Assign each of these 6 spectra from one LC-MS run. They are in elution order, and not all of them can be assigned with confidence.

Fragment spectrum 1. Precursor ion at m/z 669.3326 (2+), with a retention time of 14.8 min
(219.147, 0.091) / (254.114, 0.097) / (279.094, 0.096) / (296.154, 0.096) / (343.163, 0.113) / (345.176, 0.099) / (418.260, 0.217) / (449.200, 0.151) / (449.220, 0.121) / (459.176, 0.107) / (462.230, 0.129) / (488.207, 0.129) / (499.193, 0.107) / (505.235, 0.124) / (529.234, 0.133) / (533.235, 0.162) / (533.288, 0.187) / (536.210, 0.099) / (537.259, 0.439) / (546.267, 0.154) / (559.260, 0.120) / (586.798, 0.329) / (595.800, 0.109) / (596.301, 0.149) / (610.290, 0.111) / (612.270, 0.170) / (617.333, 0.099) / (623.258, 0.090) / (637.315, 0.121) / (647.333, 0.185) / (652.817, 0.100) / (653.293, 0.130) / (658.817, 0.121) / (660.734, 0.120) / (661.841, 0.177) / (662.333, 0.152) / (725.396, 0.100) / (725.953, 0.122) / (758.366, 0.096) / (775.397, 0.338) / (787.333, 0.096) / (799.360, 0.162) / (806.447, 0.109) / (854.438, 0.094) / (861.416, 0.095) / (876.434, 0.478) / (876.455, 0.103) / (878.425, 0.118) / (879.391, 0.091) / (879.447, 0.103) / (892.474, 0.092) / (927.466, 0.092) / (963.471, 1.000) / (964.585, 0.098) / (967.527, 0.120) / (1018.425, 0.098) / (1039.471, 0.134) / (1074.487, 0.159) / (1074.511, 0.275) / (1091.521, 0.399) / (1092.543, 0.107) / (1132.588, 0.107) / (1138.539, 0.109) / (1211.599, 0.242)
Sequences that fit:
#1 FVQSTQNN(deam)GTLK | 98%
Precursor error: -8.7 ppm | Matched intensity: 45%
Interpreted peaks:
a2 219.147
y4 418.260
b4 462.230
y5 533.288
y10-H2O²⁺ 537.259
y10²⁺ 546.267
y11-H2O²⁺ 586.798
y11²⁺ 595.800
y11²⁺ isotope 596.301
y6 647.333
y7-NH3 758.366
y7 775.397
y8 876.434
y9 963.471
y10-NH3 1074.511
y10 1091.521

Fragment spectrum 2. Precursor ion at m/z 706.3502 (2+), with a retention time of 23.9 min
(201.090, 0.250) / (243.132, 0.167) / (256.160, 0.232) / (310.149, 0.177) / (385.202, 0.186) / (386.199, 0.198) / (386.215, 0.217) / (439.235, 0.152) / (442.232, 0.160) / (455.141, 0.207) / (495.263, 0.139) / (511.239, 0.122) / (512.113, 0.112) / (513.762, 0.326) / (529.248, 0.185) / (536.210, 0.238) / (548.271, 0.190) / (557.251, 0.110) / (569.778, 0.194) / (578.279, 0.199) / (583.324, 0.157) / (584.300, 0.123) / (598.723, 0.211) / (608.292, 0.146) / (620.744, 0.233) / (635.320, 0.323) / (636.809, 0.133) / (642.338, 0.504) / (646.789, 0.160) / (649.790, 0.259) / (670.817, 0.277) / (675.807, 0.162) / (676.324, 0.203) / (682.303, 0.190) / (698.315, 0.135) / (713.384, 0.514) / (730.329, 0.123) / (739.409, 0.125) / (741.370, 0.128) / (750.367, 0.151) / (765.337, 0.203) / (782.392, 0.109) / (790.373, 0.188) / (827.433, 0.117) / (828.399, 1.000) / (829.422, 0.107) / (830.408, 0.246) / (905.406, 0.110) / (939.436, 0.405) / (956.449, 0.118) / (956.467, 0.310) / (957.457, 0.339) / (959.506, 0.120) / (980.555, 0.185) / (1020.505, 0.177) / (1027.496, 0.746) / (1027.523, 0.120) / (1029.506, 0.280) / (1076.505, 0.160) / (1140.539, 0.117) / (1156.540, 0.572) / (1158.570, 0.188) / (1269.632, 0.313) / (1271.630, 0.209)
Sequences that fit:
#1 AALEAQN(deam)ALHNMK | 99%
Precursor error: -4.7 ppm | Matched intensity: 41%
Interpreted peaks:
b4 385.202
internal LEAQ 442.232
y4 529.248
y10-H2O²⁺ 569.778
b6 584.300
y11²⁺ 635.320
y5 642.338
b7-NH3 682.303
y6 713.384
y7 828.399
y8-NH3 939.436
y8 956.467
b10 1020.505
y9 1027.496
y10 1156.540
y11 1269.632

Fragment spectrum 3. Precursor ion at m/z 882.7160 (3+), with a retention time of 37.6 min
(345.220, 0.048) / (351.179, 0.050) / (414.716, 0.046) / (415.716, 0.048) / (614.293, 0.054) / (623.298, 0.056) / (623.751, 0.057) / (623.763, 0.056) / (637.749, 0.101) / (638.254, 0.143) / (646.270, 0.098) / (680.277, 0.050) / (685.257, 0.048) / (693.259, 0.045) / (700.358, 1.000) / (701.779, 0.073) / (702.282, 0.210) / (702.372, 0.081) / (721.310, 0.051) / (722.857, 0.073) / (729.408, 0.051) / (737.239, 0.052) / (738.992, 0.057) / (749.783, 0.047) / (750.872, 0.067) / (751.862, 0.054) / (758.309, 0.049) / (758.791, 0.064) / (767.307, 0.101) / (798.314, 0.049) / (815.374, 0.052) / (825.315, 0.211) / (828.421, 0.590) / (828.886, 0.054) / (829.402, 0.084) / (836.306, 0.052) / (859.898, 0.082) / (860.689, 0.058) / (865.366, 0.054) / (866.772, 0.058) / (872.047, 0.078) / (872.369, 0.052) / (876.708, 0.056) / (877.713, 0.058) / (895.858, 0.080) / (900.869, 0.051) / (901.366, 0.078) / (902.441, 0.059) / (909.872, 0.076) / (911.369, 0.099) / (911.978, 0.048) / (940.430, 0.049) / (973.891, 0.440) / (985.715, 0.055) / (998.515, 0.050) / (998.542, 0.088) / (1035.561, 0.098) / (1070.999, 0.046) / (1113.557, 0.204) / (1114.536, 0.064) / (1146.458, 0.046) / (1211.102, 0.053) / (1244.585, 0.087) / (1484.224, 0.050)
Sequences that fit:
#1 DNQHQGSYSEGAQMN(deam)GIQPEEIGR | 90%
Precursor error: -5.7 ppm | Matched intensity: 57%
Interpreted peaks:
y3 345.220
y7²⁺ 414.716
y11-NH3²⁺ 614.293
b12²⁺ 637.749
b12²⁺ isotope 638.254
b6 680.277
b13-NH3²⁺ 693.259
y6 700.358
b13²⁺ 701.779
y14²⁺ 750.872
b14-H2O²⁺ 758.309
b14-NH3²⁺ 758.791
b7 767.307
y15²⁺ 815.374
y7 828.421
precursor-H2O³⁺ 876.708
b17-H2O²⁺ 900.869
b17-NH3²⁺ 901.366
b17²⁺ 909.872
y17²⁺ 940.430
b18²⁺ 973.891
y9 998.515
y10 1113.557
b10 1146.458
y11 1244.585

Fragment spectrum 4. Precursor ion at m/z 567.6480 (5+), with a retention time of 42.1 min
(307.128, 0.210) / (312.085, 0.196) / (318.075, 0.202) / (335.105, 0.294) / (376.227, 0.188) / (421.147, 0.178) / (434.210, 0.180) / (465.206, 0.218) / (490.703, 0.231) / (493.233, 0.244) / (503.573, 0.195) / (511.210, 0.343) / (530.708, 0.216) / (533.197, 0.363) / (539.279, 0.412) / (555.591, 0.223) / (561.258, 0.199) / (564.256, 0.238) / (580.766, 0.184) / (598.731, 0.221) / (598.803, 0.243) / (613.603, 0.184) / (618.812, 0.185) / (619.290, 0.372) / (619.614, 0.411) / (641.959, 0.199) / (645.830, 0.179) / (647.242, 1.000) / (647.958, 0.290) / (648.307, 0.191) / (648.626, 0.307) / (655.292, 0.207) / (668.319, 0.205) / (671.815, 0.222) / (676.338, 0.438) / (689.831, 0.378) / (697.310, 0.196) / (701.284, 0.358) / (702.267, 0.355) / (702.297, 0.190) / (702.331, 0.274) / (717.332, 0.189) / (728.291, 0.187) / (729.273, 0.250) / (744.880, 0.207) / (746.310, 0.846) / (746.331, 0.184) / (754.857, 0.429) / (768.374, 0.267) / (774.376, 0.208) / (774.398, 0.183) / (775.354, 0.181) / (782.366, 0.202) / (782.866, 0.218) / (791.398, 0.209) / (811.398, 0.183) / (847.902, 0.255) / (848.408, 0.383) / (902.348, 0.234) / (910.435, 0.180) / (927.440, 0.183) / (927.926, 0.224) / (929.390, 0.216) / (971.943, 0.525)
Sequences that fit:
#1 W(diox)QEGNVFSC(cam)SVMHEALHNHYTQK | 35%
Interpreted peaks:
y12³⁺ 503.573
b4 533.197
y4 539.279
precursor-NH3⁵⁺ 564.256
b5 647.242
y16³⁺ 647.958
y5 676.338
b6-H2O 728.291
b6-NH3 729.273
b6 746.310
y12-NH3²⁺ 746.331
y12²⁺ 754.857
y14²⁺ 847.902
y14²⁺ isotope 848.408
y7 927.440
y15²⁺ 927.926

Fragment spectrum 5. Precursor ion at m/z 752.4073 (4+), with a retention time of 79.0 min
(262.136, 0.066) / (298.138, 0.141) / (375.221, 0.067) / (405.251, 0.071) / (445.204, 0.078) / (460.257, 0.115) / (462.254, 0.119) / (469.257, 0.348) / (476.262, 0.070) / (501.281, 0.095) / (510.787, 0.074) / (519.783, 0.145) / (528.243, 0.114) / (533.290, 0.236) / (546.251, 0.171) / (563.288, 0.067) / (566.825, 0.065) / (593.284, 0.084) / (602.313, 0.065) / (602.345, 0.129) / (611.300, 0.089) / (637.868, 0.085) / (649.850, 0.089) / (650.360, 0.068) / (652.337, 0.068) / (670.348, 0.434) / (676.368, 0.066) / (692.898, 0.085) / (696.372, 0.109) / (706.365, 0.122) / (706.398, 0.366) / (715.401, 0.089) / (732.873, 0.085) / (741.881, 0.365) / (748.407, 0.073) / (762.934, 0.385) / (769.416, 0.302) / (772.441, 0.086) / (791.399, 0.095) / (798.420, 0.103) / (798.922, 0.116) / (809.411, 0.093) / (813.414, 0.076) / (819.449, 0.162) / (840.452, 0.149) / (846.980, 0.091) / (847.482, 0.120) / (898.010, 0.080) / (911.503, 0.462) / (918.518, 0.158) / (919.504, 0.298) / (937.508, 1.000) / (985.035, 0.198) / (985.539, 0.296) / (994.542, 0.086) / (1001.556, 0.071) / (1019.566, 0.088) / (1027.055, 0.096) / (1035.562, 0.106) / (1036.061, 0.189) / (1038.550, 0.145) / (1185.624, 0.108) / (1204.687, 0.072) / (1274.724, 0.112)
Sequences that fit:
#1 LLS(-h2o)HC(cam)LLVTLAAHLPAEFTPAVHASLDK | 80%
Interpreted peaks:
y2 262.136
internal PAE 298.138
y3 375.221
internal PAEF 445.204
y9-H2O²⁺ 460.257
y4 462.254
y9²⁺ 469.257
internal PAVHA 476.262
b9-H2O²⁺ 501.281
y10²⁺ 519.783
y5 533.290
internal PAEFT 546.251
internal PAVHAS 563.288
b10²⁺ 566.825
b5 593.284
b11²⁺ 602.345
b12²⁺ 637.868
y6-H2O 652.337
y6 670.348
b6 706.365
b13²⁺ 706.398
y14-H2O²⁺ 732.873
y14²⁺ 741.881
b14²⁺ 762.934
y7 769.416
y15²⁺ 798.420
y15²⁺ isotope 798.922
b7 819.449
y8 840.452
b16²⁺ 846.980
b16²⁺ isotope 847.482
b17²⁺ 911.503
b8 918.518
y9-H2O 919.504
y9 937.508
b18²⁺ 985.035
b18²⁺ isotope 985.539
y19²⁺ 994.542
b9-H2O 1001.556
b9 1019.566
b19²⁺ 1035.562
y20-H2O²⁺ 1036.061
y10 1038.550
y11 1185.624
b12 1274.724

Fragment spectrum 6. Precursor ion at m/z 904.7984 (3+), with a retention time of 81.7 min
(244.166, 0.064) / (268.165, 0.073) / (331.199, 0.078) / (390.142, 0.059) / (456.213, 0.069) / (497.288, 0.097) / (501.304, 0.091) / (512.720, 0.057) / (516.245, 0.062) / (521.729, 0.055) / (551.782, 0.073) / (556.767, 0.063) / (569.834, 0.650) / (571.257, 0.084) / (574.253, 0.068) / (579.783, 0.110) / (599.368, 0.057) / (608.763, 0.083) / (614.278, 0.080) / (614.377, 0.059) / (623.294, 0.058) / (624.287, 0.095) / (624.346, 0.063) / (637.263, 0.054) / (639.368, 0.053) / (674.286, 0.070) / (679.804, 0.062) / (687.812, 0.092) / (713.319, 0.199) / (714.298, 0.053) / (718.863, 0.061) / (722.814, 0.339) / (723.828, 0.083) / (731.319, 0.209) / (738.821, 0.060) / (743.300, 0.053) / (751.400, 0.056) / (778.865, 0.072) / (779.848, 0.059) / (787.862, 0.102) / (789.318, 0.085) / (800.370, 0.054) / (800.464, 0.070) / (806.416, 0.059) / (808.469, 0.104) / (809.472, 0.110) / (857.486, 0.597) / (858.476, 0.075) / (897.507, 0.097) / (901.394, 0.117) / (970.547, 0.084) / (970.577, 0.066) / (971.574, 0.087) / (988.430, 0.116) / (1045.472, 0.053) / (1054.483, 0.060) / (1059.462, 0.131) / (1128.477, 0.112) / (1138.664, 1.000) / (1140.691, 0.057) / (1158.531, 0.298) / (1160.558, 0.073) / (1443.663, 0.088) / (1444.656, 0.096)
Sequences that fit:
#1 GSNMFNHLSAVSESIPALGWIAVSPK | 99%
Precursor error: -0.3 ppm | Matched intensity: 60%
Interpreted peaks:
y2 244.166
y3 331.199
b4 390.142
y5 501.304
b10-NH3²⁺ 521.729
y11²⁺ 569.834
b11-NH3²⁺ 571.257
b12-H2O²⁺ 614.278
y6 614.377
b12²⁺ 623.294
b13²⁺ 687.812
b14-NH3²⁺ 722.814
b14²⁺ 731.319
b15-H2O²⁺ 778.865
b15²⁺ 787.862
y7 800.464
y8 857.486
y18-H2O²⁺ 897.507
b8 901.394
y9 970.577
b9 988.430
b10 1059.462
y11 1138.664
b11 1158.531

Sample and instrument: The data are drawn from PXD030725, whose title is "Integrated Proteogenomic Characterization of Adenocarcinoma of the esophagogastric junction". The sample material stems from Homo sapiens. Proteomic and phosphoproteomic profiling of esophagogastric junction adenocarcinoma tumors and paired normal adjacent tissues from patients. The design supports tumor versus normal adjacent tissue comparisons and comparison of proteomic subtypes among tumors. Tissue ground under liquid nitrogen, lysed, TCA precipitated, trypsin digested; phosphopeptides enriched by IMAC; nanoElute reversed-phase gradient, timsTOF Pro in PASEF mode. Sample conditions: material: esophagogastric junction tissue. Protease for the digest: trypsin.